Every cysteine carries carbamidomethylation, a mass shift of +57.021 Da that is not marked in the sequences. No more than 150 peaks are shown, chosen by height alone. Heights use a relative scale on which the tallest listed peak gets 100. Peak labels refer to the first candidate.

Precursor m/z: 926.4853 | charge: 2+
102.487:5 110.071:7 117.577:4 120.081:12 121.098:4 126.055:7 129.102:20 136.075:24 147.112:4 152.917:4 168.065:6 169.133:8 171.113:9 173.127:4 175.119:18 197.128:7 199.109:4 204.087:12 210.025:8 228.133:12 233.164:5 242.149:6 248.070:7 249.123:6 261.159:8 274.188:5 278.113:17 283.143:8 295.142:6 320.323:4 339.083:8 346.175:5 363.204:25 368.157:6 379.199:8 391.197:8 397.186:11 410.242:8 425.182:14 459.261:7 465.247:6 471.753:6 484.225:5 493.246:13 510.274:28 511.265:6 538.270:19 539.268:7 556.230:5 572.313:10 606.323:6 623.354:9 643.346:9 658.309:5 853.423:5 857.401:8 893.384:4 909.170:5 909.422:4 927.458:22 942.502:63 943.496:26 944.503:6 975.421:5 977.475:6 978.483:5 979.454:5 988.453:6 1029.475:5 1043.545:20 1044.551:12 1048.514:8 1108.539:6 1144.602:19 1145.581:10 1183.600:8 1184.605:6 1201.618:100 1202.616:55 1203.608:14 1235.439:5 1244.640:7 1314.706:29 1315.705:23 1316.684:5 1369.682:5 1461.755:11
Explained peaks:
* 175.119 = y1 +R
* 274.188 = y2 +V
* 942.502 = y8
* 471.753 = y8^2
* 1043.545 = y9 +T
* 1144.602 = y10 +T
* 1201.618 = y11 +G
* 1314.706 = y12 +I
* 1461.755 = y13 +F
* 171.113 = b2 +LG
* 228.133 = b3 +G
* 391.197 = b4 +Y
* 538.270 = b5 +F
* 1183.600 = y11-18
* 363.204 = a4
* 510.274 = a5
* 199.109 = int. TP
* 233.164 = int. FI-28
* 261.159 = int. FI
* 278.113 = int. GGY
* 425.182 = int. GGYF
* 120.081 = Imm-F
* 136.075 = Imm-Y
* 1044.551 = y9+i
* 1184.605 = y11-18+i
* 1202.616 = y11+i
* 1315.705 = y12+i
Candidate: LGGYFIGTTPNSQELVR
Confidence: confident, 99%
Elemental formula: C83H130N22O26 | Calculated mass: 1850.9527 Da | Share of listed intensity explained: 56% | Bonds covered: 10 of 16 | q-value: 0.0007

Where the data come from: Organism(s): Dreissena rostriformis bugensis. Peptides were generated by digestion with trypsin. Instrument = Q Exactive HF-X.